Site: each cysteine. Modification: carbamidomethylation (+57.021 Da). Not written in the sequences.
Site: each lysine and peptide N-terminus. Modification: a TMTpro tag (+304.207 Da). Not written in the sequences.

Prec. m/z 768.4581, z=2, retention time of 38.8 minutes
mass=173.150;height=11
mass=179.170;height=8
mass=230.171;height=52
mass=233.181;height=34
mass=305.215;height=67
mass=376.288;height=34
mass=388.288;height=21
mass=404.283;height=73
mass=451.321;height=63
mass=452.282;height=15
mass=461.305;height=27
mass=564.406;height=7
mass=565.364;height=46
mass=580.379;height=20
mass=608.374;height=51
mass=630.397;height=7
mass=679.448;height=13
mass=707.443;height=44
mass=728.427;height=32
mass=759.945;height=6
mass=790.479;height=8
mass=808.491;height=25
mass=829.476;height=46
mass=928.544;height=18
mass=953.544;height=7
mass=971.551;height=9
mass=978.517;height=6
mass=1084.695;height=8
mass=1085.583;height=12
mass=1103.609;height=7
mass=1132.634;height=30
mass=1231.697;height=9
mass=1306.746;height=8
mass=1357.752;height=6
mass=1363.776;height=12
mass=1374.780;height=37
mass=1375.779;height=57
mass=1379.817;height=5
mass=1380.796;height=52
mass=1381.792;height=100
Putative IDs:
* VGFVTYNK: 99%
Modifications: only the fixed ones
Formula: C60[13C]14H116N12[15N]4O18
Share of listed intensity explained: 56%
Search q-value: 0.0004
Source protein: Protein transport protein Sec24C (SEC24C, P53992)
Species: Homo sapiens
Stretches of unproven order: none
Marked peaks:
b1: 404.283
intact tag: 305.215
y1: 451.321
b3: 608.374
y4: 829.476
y2: 565.364
b4: 707.443
a1: 376.288
y3: 728.427
y7: 1132.634
b2: 461.305
b5: 808.491
a3: 580.379
y5: 928.544
a4: 679.448
b6: 971.551
b5-H2O: 790.479
b6-H2O: 953.544
parent-NH3++: 759.945

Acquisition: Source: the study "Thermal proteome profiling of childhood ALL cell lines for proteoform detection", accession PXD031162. The biological source of the sample is Homo sapiens. Conditions of this sample: material: cells; health: childhood B cell precursor acute lymphoblastic leukemia; extract: soluble protein after heat treatment; fraction: 56. Peptides were produced with trypsin as the protease. The instrument was Q Exactive HF, and the fragmentation method was HCD.